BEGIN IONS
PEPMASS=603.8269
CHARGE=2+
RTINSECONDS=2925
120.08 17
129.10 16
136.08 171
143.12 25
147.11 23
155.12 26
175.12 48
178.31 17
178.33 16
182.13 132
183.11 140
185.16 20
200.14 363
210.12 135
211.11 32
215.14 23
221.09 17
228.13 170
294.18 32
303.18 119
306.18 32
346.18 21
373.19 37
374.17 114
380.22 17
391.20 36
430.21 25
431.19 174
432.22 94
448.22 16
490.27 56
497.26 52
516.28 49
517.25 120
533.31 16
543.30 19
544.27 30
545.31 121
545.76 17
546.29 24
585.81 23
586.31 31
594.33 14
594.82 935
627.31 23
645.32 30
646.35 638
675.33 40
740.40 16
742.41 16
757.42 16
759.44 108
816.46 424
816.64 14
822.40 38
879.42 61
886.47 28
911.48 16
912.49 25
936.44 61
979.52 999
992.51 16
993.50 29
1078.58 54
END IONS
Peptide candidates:
1. QVYGITLEQR: confident
Elemental formula: C53H87N15O17 | Monoisotopic mass: 1205.6404 Da | Mass error: -1.0 ppm | Observed mass: 1205.639 Da | Order taken from the database: none
Assignments: 979.52 y8; 594.82 p-H2O++; 646.35 y5; 816.46 y7; 200.14 a2; 431.19 b4-NH3; 136.08 imm(Y); 228.13 b2; 210.12 b2-H2O; 545.31 y4; 303.18 y2; 374.17 b3-NH3; 759.44 y6; 432.22 y3; 490.27 y8++; 1078.58 y9; 175.12 y1; 373.19 b3-H2O; 391.20 b3; 211.11 b2-NH3; 645.32 b6-NH3; 544.27 b5-NH3; 886.47 b8-H2O; 430.21 b4-H2O; 215.14 int IT; 221.09 int YG; 380.22 y6++; 742.41 y6-NH3; 448.22 b4

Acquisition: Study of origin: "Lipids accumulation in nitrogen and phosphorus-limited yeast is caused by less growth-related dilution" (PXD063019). The study's record names Yarrowia lipolytica and Rhodotorula toruloides. Digestion: trypsin. The spectra were recorded with HCD fragmentation.